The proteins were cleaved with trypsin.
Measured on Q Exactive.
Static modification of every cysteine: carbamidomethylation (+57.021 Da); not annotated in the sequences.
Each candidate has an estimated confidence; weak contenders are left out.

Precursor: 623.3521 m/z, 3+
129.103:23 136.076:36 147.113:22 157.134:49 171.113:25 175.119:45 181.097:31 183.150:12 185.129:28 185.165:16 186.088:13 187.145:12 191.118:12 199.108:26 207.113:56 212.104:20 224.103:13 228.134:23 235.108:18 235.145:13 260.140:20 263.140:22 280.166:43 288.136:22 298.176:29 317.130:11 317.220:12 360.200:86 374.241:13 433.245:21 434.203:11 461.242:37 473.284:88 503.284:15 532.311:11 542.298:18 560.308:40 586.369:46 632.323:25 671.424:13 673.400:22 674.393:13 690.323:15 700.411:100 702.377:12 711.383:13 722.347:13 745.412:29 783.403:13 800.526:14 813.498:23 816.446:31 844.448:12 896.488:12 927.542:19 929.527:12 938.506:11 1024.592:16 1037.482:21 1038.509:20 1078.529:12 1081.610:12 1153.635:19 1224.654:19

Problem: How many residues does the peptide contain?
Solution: 17 residues long.

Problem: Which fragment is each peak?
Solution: imm Y 136.076, a2 171.113, y1 175.119, b2-H2O 181.097, int(GQ) 186.088, b2 199.108, int(PN) 212.104, int(LN) 228.134, int(VY-CO) 235.145, int(VY) 263.140, b3-H2O 280.166, b3 298.176, y3 360.200, a4 433.245, b4 461.242, y4 473.284, a5 532.311, b5-H2O 542.298, b5 560.308, y5 586.369, b6 673.400, y6 700.411, y7 813.498, y8 927.542, y9 1024.592, y10 1081.610

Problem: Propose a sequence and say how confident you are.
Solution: PTVYVLNGPNLNLLGQR
Match confidence: 99%

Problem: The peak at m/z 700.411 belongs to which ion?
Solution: mz=700.411; ion=y6; description=the last 6 residues (NLLGQR), charge 1+

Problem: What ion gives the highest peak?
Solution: Peak at m/z 700.411, assigned y6: the last 6 residues (NLLGQR), charge 1+.

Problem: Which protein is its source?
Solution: 3-dehydroquinate dehydratase (aroQ, A1AY18), residues 2 to 18.

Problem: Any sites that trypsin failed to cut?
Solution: Zero missed sites.